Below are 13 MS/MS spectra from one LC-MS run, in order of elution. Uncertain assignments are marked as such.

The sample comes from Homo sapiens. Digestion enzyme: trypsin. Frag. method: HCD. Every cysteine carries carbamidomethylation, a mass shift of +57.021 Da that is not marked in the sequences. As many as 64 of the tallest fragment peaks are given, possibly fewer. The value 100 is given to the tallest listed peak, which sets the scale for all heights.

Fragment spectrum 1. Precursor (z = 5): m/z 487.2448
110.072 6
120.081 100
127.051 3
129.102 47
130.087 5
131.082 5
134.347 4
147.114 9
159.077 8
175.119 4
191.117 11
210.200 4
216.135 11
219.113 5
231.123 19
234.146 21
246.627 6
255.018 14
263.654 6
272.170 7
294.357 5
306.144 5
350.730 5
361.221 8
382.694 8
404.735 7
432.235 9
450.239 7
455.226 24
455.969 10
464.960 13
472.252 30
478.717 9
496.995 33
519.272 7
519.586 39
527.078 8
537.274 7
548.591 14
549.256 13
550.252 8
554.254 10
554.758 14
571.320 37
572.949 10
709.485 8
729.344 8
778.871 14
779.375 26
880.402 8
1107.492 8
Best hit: KSQQVFASPSKHPMDSKGEESK
Est. probability: 90%
Lower-ranked matches: none
Identified fragments: 120.081 imm F, 129.102 y1-H2O, 519.586 y14³⁺, 571.320 b5, 472.252 b4, 779.375 y14²⁺ iso1, 455.226 b4-NH3, 234.146 y2, 548.591 y15³⁺, 778.871 y14²⁺, 549.256 y5, 216.135 b2, 191.117 int. FA-CO, 554.254 y10²⁺, 147.114 y1, 1107.492 y10, 159.077 int. AS, 382.694 y7²⁺, 110.072 imm H, 219.113 int. FA, 306.144 int. FAS, 130.087 y1-NH3, 131.082 int. AS-CO

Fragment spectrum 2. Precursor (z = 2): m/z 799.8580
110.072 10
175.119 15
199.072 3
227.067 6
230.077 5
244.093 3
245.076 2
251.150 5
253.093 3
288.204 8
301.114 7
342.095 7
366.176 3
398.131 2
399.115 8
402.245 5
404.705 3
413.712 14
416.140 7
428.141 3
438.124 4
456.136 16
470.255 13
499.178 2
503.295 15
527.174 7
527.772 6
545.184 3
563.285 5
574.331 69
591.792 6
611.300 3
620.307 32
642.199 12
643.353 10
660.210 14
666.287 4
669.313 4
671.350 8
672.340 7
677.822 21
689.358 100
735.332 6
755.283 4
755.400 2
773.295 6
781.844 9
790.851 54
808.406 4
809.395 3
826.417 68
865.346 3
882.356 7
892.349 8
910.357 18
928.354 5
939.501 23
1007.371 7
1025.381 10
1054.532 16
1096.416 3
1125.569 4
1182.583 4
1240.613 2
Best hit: EDDGGADLHN(+0.98)ATNLR
Est. probability: 99%
Lower-ranked matches: none
Identified fragments: 689.358 y6, 574.331 y5, 826.417 y7, 790.851 parent-H2O²⁺, 620.307 y12²⁺, 939.501 y8, 677.822 y13²⁺, 910.357 b9, 456.136 b5-H2O, 1054.532 y9, 175.119 y1, 503.295 y4, 413.712 y7²⁺, 660.210 b7, 470.255 y8²⁺, 642.199 b7-H2O, 110.072 imm H, 1025.381 b10, 671.350 y6-H2O, 892.349 b9-H2O, 399.115 b4-H2O, 288.204 y2, 672.340 y6-NH3, 527.174 b6-H2O, 1007.371 b10-H2O, 301.114 int. DGGA, 882.356 a9, 342.095 b3-H2O, 735.332 y14²⁺, 773.295 b8, 227.067 b2-H2O, 591.792 y11²⁺, 527.772 y9²⁺, 563.285 y10²⁺, 251.150 int. LH, 402.245 y3, 230.077 int. DGG, 1182.583 y11, 1125.569 y10, 755.283 b8-H2O, 808.406 y7-H2O, 669.313 y13-NH3²⁺, 244.093 int. GAD, 366.176 int. DLH, 404.705 y7-H2O²⁺, 545.184 b6, 1096.416 b11, 809.395 y7-NH3, 253.093 int. HN(+0.98), 611.300 y12-H2O²⁺, 245.076 b2

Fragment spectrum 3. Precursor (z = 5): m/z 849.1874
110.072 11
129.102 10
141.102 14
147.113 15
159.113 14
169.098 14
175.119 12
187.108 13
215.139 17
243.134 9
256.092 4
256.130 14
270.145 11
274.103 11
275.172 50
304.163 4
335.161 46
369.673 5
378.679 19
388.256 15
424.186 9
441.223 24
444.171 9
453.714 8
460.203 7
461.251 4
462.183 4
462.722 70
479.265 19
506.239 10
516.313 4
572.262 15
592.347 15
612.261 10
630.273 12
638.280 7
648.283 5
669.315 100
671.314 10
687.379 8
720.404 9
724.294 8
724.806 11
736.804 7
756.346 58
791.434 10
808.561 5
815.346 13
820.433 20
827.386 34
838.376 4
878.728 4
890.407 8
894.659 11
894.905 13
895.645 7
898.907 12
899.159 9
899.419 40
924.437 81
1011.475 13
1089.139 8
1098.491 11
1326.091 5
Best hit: (+43.01)-MKGPQGKGHAEMAVSRVSTGDTSPCGTEEDSSPASPMHER
Est. probability: 90%
Lower-ranked matches: none
Identified fragments: 669.315 y5, 924.437 y8, 462.722 y8²⁺, 756.346 y6, 335.161 y5²⁺, 827.386 y7, 441.223 y3, 378.679 y6²⁺, 572.262 y4, 256.130 int. SPA, 159.113 int. VS-CO, 169.098 int. PA, 141.102 int. PA-CO, 187.108 int. VS, 815.346 y15²⁺, 1011.475 y9, 175.119 y1, 110.072 imm H, 274.103 int. TGD, 506.239 y9²⁺, 453.714 y8-H2O²⁺, 369.673 y6-H2O²⁺, 256.092 int. TGD-H2O, 304.163 y2

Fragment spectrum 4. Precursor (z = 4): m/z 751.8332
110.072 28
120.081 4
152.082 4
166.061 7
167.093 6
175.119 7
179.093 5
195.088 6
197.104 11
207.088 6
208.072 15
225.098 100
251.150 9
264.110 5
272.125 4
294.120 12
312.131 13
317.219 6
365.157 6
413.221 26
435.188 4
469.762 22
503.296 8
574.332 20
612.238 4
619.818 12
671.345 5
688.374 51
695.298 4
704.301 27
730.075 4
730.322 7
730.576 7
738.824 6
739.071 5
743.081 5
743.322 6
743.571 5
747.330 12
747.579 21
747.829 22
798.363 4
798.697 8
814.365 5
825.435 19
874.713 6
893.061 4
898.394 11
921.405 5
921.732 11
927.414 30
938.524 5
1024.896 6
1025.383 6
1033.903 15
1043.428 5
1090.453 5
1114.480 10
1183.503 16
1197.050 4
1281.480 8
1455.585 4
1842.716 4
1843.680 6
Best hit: SHSANDSEEFFREDDGGADLHNATNLR
Est. probability: 90%
Lower-ranked matches: none
Identified fragments: 225.098 b2, 688.374 y6, 927.414 y25³⁺, 110.072 imm H, 704.301 b12²⁺, 413.221 y7²⁺, 469.762 y8²⁺, 747.829 parent-NH3⁴⁺ iso1, 747.579 parent-NH3⁴⁺, 574.332 y5, 825.435 y7, 1033.903 b19²⁺, 312.131 b3, 747.330 parent-H2O⁴⁺, 294.120 b3-H2O, 619.818 y12²⁺, 197.104 a2, 898.394 y24³⁺, 251.150 int. LH, 503.296 y4, 798.697 y21³⁺ iso1, 730.322 y26⁴⁺ iso1, 730.576 y26⁴⁺ iso2, 175.119 y1, 874.713 y23³⁺, 207.088 b2-H2O, 365.157 b4-H2O, 1025.383 b19-NH3²⁺, 1024.896 b19-H2O²⁺, 671.345 y6-NH3, 1090.453 b20²⁺, 938.524 y8, 730.075 y26⁴⁺, 612.238 b6, 798.363 y21³⁺, 120.081 imm F, 1197.050 y21²⁺, 695.298 b12-H2O²⁺

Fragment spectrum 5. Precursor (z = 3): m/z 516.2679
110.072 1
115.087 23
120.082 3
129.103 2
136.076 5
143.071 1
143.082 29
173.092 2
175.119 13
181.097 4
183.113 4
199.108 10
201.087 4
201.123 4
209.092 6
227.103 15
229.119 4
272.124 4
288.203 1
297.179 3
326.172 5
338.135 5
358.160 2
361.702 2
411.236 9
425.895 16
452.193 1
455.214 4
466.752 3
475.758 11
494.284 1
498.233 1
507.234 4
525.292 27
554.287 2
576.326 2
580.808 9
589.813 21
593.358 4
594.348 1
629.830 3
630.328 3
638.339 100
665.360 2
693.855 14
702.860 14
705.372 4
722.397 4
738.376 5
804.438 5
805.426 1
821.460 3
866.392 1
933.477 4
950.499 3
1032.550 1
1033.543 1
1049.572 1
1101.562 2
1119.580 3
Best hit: AAEPEVEVEVYRR
Est. probability: 99%
Lower-ranked matches: none
Identified fragments: 638.339 y10²⁺, 143.082 b2, 525.292 y8²⁺, 115.087 a2, 589.813 y9²⁺, 425.895 y10³⁺, 227.103 int. EP, 693.855 y11-H2O²⁺, 702.860 y11²⁺, 175.119 y1, 475.758 y7²⁺, 199.108 int. EP-CO, 580.808 y9-H2O²⁺, 411.236 y6²⁺, 209.092 int. EP-H2O, 738.376 y12²⁺, 136.076 imm Y, 326.172 int. PEV, 804.438 y6-NH3, 933.477 y7-NH3, 272.124 b3, 201.123 int. EV-CO, 229.119 int. EV, 455.214 int. EPEV, 593.358 y4, 722.397 y5, 201.087 int. AE, 705.372 y5-NH3, 630.328 y10-NH3²⁺ iso1, 821.460 y6, 629.830 y10-NH3²⁺, 950.499 y7, 297.179 y4²⁺, 466.752 y7-H2O²⁺, 358.160 int. EVE, 361.702 y5²⁺, 173.092 int. AE-CO, 576.326 y4-NH3, 554.287 int. PEVEV, 494.284 y3, 1032.550 y8-NH3, 1049.572 y8

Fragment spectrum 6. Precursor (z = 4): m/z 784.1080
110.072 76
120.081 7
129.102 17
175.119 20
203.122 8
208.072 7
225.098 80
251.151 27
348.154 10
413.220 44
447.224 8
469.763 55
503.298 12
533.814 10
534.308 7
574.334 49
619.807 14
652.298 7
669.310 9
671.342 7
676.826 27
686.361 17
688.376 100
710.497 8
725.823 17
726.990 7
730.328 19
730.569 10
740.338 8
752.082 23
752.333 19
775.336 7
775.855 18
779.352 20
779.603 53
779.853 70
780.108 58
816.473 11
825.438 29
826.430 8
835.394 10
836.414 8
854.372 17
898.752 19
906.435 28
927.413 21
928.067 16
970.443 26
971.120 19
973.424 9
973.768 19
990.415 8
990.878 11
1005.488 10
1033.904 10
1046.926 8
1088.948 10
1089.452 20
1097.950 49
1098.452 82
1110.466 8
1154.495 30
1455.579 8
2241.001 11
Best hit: KSHSANDSEEFFREDDGGADLHNATNLR selected as M+1
Est. probability: 90%
Lower-ranked matches: none
Identified fragments: 688.376 y6, 1098.452 b20²⁺ iso1, 225.098 int. SH, 110.072 imm H, 779.853 parent-NH3⁴⁺ iso1, 780.108 parent-NH3⁴⁺ iso2, 469.763 y8²⁺, 779.603 parent-NH3⁴⁺, 1097.950 b20²⁺, 574.334 y5, 413.220 y7²⁺, 1154.495 b21²⁺, 825.438 y7, 251.151 int. LH, 927.413 y25³⁺, 175.119 y1, 779.352 parent-H2O⁴⁺, 1089.452 b20-NH3²⁺, 503.298 y4, 1088.948 b20-H2O²⁺, 740.338 b7, 120.081 imm F, 671.342 y6-NH3

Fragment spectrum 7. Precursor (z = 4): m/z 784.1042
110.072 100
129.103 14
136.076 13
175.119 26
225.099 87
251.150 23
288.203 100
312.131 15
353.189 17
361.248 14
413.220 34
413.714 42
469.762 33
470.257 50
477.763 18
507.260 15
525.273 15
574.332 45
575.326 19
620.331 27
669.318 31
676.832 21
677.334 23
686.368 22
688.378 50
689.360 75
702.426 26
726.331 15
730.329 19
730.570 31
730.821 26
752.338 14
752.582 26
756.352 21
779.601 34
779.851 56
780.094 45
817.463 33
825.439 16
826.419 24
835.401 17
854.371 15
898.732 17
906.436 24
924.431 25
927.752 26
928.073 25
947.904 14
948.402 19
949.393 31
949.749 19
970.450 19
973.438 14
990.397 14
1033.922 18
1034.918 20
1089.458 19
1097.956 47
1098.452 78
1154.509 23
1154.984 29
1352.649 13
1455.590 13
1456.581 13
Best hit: KSHSANDSEEFFREDDGGADLHN(+0.98)ATNLR
Est. probability: 30%
Lower-ranked matches: KSHSAN(+0.98)DSEEFFREDDGGADLHNATNLR (25%); KSHSANDSEEFFREDDGGADLHNATN(+0.98)LR (25%); something else (20%)
Identified fragments for the leading candidate: 110.072 imm H, 288.203 y2, 225.099 int. SH, 1098.452 b20²⁺ iso1, 689.360 y6, 779.851 parent-NH3⁴⁺, 470.257 y8²⁺, 1097.956 b20²⁺, 574.332 y5, 413.714 y7²⁺, 779.601 parent-H2O⁴⁺, 949.393 b26³⁺, 669.318 y13-NH3²⁺, 175.119 y1, 927.752 y25³⁺, 826.419 y7, 251.150 int. LH, 1154.509 b21²⁺, 948.402 b16²⁺ iso1, 353.189 b3, 898.732 y24³⁺, 726.331 y14-H2O²⁺, 312.131 int. SHS, 947.904 b16²⁺, 973.438 y26³⁺

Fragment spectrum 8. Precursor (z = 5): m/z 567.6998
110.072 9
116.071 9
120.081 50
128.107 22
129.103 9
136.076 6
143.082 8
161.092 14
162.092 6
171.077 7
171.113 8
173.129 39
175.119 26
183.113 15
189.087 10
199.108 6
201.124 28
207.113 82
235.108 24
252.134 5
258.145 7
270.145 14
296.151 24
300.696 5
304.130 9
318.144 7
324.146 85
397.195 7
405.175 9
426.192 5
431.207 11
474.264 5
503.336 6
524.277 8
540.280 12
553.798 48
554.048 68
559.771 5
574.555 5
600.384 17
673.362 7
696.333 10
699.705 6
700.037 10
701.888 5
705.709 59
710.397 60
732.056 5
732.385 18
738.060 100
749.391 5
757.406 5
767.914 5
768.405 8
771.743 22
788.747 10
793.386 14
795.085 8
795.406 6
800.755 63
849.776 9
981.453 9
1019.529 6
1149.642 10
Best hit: VTSFSTPPTPERN(+0.98)NRPAFFSPSLKR
Est. probability: 95%
Lower-ranked matches: none
Identified fragments: 738.060 y19³⁺, 207.113 int. SF-CO, 800.755 y21³⁺, 710.397 y12²⁺, 705.709 y18³⁺, 120.081 imm F, 173.129 a2, 201.124 b2, 175.119 y1, 235.108 int. SF, 771.743 y20³⁺, 600.384 y5, 183.113 b2-H2O, 270.145 b3-H2O, 161.092 int. TS-CO, 189.087 int. TS, 1149.642 y10, 696.333 int. PTPERN(+0.98), 849.776 y22³⁺, 171.113 int. TP-CO, 171.077 int. TS-H2O, 673.362 y17³⁺, 503.336 y4, 199.108 int. TP, 701.888 y12-NH3²⁺, 767.914 y13²⁺, 300.696 y5²⁺

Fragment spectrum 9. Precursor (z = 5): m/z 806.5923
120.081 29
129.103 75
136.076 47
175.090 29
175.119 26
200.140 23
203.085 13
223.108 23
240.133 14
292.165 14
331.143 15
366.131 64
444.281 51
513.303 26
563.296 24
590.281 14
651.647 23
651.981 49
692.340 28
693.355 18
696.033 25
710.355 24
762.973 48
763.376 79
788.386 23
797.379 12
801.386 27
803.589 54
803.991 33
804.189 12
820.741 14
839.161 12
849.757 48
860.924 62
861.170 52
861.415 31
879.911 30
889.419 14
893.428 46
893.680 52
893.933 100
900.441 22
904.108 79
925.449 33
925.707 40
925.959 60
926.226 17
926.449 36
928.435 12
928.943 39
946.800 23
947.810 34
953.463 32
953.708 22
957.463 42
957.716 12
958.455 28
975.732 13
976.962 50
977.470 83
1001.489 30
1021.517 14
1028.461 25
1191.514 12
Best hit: MAQKMSFGFYKYSNMEFVRMKGPQGKGHAEMAVSR
Est. probability: 90%
Lower-ranked matches: none
Identified fragments: 904.108 y24³⁺, 763.376 y7, 849.757 y23³⁺, 136.076 imm Y, 957.463 y9, 120.081 imm F, 175.090 a2, 692.340 y6, 175.119 y1, 696.033 y19³⁺, 1028.461 b9, 563.296 y5, 946.800 y25³⁺, 900.441 y8, 331.143 b3, 590.281 b5, 820.741 y22³⁺, 203.085 b2

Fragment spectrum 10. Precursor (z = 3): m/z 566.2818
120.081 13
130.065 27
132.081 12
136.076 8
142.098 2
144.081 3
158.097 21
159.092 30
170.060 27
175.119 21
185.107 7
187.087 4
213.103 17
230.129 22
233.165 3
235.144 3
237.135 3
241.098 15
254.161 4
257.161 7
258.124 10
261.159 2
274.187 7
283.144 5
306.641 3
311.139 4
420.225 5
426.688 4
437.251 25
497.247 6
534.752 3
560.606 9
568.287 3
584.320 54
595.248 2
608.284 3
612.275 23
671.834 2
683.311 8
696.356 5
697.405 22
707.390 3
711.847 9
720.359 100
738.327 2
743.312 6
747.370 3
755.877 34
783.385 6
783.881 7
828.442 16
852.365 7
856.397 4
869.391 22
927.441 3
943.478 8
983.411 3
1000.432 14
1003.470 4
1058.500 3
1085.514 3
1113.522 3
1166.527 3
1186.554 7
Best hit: WAPRQDDMLFYVR
Est. probability: 99%
Lower-ranked matches: none
Identified fragments: 720.359 y11²⁺, 584.320 y4, 755.877 y12²⁺, 159.092 imm W, 437.251 y3, 612.275 int. PRQDD, 869.391 b7, 230.129 a2, 697.405 y5, 175.119 y1, 828.442 y6, 1000.432 b8, 120.081 imm F, 258.124 b2, 560.606 parent-NH3³⁺, 711.847 y11-NH3²⁺, 136.076 imm Y, 943.478 y7, 1186.554 y9, 257.161 y2-NH3, 274.187 y2, 852.365 b7-NH3, 743.312 int. PRQDDM, 497.247 int. PRQD, 283.144 int. FY-CO, 420.225 y3-NH3, 311.139 int. FY, 254.161 int. PR, 426.688 b7-NH3²⁺, 983.411 b8-NH3, 747.370 y12-NH3²⁺, 1113.522 b9, 233.165 int. LF-CO, 1058.500 y8, 1085.514 a9, 671.834 y10²⁺, 261.159 int. LF

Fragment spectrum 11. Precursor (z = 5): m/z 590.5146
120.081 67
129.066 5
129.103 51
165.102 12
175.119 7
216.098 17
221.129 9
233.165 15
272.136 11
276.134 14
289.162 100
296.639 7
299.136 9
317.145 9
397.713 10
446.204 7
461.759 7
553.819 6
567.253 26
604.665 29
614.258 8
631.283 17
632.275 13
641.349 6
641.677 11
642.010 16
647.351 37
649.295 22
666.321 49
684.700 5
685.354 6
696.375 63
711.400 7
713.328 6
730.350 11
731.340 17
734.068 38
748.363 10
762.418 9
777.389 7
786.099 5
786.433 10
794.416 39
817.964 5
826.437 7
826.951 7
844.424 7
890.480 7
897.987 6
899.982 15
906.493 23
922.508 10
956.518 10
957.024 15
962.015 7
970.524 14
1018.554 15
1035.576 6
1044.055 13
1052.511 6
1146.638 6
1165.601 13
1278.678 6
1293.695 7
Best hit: TNTFQGVIFQGSIRYEALKKVYDNR selected as M+1
Est. probability: 90%
Lower-ranked matches: none
Identified fragments: 289.162 y2, 120.081 imm F, 696.375 y17³⁺, 666.321 y5, 794.416 y6, 734.068 y18³⁺, 647.351 y16³⁺, 604.665 y15³⁺, 567.253 y4, 906.493 y15²⁺, 649.295 b6, 631.283 b6-H2O, 216.098 b2, 731.340 b7-NH3, 970.524 y16²⁺, 276.134 int. FQ, 632.275 b6-NH3, 1044.055 y17²⁺, 730.350 b7-H2O, 272.136 y2-NH3, 922.508 y7, 786.433 y20³⁺ iso1, 397.713 y6²⁺, 748.363 b7, 317.145 b3, 299.136 b3-H2O, 461.759 y7²⁺, 175.119 y1, 962.015 y16-NH3²⁺, 777.389 y6-NH3, 844.424 b8-NH3, 446.204 b4-H2O, 553.819 y9²⁺, 897.987 y15-NH3²⁺, 786.099 y20³⁺

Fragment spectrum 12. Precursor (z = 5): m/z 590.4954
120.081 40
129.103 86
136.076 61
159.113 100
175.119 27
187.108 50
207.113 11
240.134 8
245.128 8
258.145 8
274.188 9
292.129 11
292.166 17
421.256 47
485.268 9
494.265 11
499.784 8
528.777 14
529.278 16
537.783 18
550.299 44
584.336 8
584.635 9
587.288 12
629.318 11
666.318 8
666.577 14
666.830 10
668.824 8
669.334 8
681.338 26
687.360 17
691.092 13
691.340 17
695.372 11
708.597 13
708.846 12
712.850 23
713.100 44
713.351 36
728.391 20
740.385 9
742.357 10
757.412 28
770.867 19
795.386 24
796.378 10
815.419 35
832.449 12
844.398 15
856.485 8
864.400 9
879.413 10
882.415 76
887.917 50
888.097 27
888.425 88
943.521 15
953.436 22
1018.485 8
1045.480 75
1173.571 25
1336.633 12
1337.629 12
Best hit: VSVAARMAQKMSFGFYKYSNMEFVR selected as M+1
Est. probability: 90%
Lower-ranked matches: none
Identified fragments: 159.113 a2, 888.425 y22³⁺ iso1, 882.415 y7, 1045.480 y8, 136.076 imm Y, 887.917 y14²⁺, 187.108 b2, 421.256 y3, 550.299 y4, 120.081 imm F, 888.097 y22³⁺, 175.119 y1, 681.338 y5, 1173.571 y9, 795.386 y6, 953.436 y15²⁺, 770.867 y12²⁺, 292.166 int. YK, 844.398 y13²⁺, 1337.629 b23²⁺, 1336.633 y10, 587.288 y9²⁺, 292.129 int. SFG, 742.357 y11²⁺, 274.188 y2, 258.145 int. SVA, 668.824 y10²⁺, 240.134 int. SVA-H2O

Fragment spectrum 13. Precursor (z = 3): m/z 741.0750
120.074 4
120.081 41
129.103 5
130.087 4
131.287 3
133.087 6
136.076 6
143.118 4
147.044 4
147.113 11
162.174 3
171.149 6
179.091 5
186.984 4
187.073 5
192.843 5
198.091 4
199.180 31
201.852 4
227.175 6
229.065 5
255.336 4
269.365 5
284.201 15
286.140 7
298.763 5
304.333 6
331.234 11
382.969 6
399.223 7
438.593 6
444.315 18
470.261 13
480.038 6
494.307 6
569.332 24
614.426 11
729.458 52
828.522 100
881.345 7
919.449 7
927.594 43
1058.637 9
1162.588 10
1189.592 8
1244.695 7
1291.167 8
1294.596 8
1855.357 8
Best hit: IIGIN(+0.98)GDFFANMVVDAVLAIK
Est. probability: 55%
Lower-ranked matches: IIGINGDFFANMVVDAVLAIK selected as M+1 (25%); IIGINGDFFAN(+0.98)MVVDAVLAIK (15%)
Identified fragments for the leading candidate: 828.522 y8, 729.458 y7, 927.594 y9, 120.081 imm F, 199.180 a2, 569.332 b6, 444.315 y4, 284.201 b3, 331.234 y3, 147.113 y1, 614.426 y6, 1058.637 y10, 1294.596 b12, 286.140 int. GIN(+0.98), 399.223 int. IGIN(+0.98), 227.175 b2, 129.103 y1-H2O, 187.073 int. DA, 130.087 y1-NH3